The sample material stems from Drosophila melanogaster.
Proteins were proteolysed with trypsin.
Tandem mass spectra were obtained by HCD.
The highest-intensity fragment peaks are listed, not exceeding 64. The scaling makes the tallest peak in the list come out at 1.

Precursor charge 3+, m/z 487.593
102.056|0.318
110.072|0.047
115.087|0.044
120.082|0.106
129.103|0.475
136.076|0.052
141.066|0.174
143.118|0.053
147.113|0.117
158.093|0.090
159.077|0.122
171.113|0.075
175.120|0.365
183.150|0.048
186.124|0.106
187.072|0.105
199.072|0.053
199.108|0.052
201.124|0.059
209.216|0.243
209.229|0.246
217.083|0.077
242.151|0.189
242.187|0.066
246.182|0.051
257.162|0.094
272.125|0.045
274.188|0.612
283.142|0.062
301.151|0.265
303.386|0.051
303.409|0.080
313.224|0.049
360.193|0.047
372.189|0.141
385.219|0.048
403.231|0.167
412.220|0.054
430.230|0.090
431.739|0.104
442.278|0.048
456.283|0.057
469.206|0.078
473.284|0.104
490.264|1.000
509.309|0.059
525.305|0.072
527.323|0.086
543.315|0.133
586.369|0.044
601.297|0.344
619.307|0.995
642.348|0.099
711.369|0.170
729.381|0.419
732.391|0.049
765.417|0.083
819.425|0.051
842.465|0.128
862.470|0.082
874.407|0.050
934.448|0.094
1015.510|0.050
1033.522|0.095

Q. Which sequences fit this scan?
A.
#1 ADIKVDSLESEVR	0.99

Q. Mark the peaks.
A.
immonium E	102.06
y1-NH3	158.09
a2	159.08
y1	175.12
b2	187.07
int(ES-H2O)	199.07
int(SL)	201.12
int(ES)	217.08
int(IK)	242.19
y2-NH3	257.16
y2	274.19
y5-H2O(2+)	301.15
y3-H2O	385.22
y3	403.23
int(KVDS)	430.23
int(DIKV)	456.28
y4	490.26
b5-H2O	509.31
b5	527.32
y5-H2O	601.30
y5	619.31
b6	642.35
b7-H2O	711.37
b7	729.38
y6	732.39
y7	819.43
b8	842.47
y8	934.45
y9-H2O	1015.51
y9	1033.52

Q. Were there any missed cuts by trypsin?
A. The peptide has 1, after K4.

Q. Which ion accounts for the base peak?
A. What appears at m/z 490.264 is y4, namely the last 4 residues (SEVR), charge 1+.